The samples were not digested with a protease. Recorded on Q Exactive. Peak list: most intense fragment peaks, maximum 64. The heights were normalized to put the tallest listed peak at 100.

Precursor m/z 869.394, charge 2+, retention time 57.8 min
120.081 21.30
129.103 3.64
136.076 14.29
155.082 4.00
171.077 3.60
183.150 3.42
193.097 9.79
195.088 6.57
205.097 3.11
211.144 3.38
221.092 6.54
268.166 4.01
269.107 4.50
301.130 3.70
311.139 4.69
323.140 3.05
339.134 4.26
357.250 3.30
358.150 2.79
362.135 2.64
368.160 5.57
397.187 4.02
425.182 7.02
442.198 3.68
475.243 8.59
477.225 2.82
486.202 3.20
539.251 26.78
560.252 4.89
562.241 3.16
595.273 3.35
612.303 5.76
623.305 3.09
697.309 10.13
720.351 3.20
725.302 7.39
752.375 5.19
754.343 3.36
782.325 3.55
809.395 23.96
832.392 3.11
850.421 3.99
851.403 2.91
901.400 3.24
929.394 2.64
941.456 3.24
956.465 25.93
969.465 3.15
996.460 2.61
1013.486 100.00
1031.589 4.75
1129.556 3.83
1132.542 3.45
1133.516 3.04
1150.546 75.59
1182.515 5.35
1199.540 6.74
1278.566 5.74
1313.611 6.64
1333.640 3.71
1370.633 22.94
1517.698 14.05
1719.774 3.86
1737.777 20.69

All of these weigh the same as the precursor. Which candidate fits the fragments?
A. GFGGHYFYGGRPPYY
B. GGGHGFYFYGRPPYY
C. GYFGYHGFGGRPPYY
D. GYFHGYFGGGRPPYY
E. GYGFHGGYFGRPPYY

C; GYFGYHGFGGRPPYY.

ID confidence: 99%
Fragment assignments:
mz,ion
442.198,y3
539.251,y4
752.375,y6
809.395,y7
956.465,y8
1013.486,y9
1150.546,y10
1313.611,y11
1370.633,y12
1517.698,y13
221.092,b2
368.160,b3
425.182,b4
725.302,b6
782.325,b7
929.394,b8
1199.540,b11
996.460,y9-NH3
1133.516,y10-NH3
1182.515,b11-NH3
193.097,a2
397.187,a4
697.309,a6
901.400,a8
1737.777,parent
195.088,int HG
205.097,int FG
301.130,int YH
311.139,int YF
358.150,int GYH
120.081,immonium F
136.076,immonium Y